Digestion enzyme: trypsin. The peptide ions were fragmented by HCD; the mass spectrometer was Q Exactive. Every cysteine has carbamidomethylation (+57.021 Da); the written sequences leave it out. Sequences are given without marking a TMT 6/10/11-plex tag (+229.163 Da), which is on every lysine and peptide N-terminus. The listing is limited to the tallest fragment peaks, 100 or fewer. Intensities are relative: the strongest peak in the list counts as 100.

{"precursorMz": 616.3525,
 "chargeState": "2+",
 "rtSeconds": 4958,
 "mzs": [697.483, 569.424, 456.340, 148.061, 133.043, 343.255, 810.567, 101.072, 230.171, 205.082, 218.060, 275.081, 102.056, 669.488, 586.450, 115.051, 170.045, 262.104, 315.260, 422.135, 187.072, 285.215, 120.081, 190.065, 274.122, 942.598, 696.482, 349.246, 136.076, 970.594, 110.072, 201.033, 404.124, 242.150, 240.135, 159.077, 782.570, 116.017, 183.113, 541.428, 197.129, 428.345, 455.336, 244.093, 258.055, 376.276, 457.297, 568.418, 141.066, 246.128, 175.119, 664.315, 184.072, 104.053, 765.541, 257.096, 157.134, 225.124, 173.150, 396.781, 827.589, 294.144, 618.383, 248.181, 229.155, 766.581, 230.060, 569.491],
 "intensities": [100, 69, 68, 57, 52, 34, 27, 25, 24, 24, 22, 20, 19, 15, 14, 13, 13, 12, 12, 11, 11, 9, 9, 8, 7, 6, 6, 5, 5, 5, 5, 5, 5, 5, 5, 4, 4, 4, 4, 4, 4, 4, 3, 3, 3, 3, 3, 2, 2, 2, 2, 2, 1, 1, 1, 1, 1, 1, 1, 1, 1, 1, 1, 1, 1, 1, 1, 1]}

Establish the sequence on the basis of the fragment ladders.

The neutral mass calculated from the precursor m/z 616.3525 and charge 2+ is 1230.690 Da.

Take water plus a proton (19.018) as the start and read the y series from the C-terminus:
y1 148.061: +129.043 = E
y2 205.082: +57.021 = G
y3 262.104: +57.022 = G
y4 422.135: +160.031 = C(+57.02)
Step from the final y ion to the whole peptide (MH+): 809.56 = an unresolved gap

b series, read from the N-terminus, starting from a proton (1.007):
b1 343.255: +342.248 = L/I with the terminal +229.16
b2 456.340: +113.085 = L/I
b3 569.424: +113.084 = L/I
b4 697.483: +128.059 = Q
b5 810.567: +113.084 = L/I
b6 970.594: +160.027 = C(+57.02)
What is left from the last b ion to MH+ less water: 243.09 = perhaps D + Q, or E + N, or G + W (order unknown)

The peptide ILLQLCGGE is the match, with a theoretical mass of 1230.684 Da. The ladders do not distinguish L from I.

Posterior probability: 99%
Ion assignments: b4+ = 697.483 | b3+ = 569.424 | b2+ = 456.340 | y1+ = 148.061 | immonium C(cam) = 133.043 | b1+ = 343.255 | b5+ = 810.567 | immonium Q = 101.072 | whole tag = 230.171 | y2+ = 205.082 | int(CG) = 218.060 | int(CGG) = 275.081 | immonium E = 102.056 | a4+ = 669.488 | int(GG) = 115.051 | y3+ = 262.104 | a1+ = 315.260 | y4+ = 422.135 | y2-H2O+ = 187.072 | int(CG-CO) = 190.065 | int(LC) = 274.122 | a6+ = 942.598 | b6+ = 970.594 | y4-H2O+ = 404.124 | int(LQ) = 242.150 | a5+ = 782.570 | a3+ = 541.428 | a2+ = 428.345 | y3-H2O+ = 244.093 | int(LC-CO) = 246.128